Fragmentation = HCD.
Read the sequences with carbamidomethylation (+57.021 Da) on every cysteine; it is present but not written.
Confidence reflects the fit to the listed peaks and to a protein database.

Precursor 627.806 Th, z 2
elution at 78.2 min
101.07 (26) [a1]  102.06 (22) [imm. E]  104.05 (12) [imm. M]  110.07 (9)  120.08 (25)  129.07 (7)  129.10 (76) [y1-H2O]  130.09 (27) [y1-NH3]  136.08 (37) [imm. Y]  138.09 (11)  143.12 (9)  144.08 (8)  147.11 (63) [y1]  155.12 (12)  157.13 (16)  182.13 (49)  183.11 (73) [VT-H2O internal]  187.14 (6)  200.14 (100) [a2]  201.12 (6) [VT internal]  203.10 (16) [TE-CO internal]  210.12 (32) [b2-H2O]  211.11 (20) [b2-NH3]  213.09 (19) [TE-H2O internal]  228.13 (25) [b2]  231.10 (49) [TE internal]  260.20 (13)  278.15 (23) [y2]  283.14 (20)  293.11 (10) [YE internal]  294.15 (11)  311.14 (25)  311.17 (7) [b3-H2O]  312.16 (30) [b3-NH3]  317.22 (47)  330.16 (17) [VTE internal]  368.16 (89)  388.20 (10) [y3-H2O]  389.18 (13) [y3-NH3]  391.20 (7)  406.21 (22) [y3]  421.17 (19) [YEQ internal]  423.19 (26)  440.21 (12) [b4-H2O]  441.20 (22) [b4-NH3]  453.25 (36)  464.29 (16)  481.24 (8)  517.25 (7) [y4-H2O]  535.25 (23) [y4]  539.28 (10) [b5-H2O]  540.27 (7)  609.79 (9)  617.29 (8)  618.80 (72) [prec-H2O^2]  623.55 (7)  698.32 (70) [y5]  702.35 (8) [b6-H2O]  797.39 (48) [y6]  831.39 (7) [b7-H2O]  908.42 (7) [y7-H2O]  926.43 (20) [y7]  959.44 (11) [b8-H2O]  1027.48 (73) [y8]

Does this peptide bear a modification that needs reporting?
No, nothing to report.

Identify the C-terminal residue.
It is lysine (K).

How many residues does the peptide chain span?
10 residues.

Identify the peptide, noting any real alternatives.
QVTEVYEQMK, probability 99%